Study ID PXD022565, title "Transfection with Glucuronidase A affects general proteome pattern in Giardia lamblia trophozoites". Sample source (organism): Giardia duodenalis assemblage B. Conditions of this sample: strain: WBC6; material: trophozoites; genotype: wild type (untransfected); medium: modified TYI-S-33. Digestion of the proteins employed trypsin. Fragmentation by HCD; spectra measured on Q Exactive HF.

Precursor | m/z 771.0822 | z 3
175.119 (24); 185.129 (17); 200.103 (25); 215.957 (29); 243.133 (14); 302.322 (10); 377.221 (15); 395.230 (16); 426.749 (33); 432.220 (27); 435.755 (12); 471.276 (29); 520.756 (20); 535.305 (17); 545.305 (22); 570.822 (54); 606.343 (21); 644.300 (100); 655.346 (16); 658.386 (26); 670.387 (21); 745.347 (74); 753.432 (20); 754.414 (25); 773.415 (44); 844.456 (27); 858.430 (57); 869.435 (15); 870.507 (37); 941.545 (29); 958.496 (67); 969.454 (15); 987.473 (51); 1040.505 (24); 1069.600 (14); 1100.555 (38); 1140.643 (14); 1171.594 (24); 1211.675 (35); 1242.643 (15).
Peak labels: y1 (175.119); y3 (432.220); y5 (644.300); y6 (745.347); y7 (858.430); y8 (987.473); y9 (1100.555); y10 (1171.594); y11 (1242.643); b6 (670.387); b8 (870.507); b8++ (435.755); b9 (941.545); b9++ (471.276); b10 (1069.600); b10++ (535.305); b11 (1140.643); b11++ (570.822); b12 (1211.675); b12++ (606.343); y8-H2O (969.454); b7-H2O (753.432); b7-NH3 (754.414); b7-H2O++ (377.221); b8-H2O++ (426.749); int(AL) (185.129); int(AQ) (200.103); int(EL) (243.133)
Top hit: RASELLTVAQAALELTPDQER (very high)
Modifications: none | Matched intensity: 73% | Bonds covered: 12 of 20 | Measured neutral mass: 2310.225 Da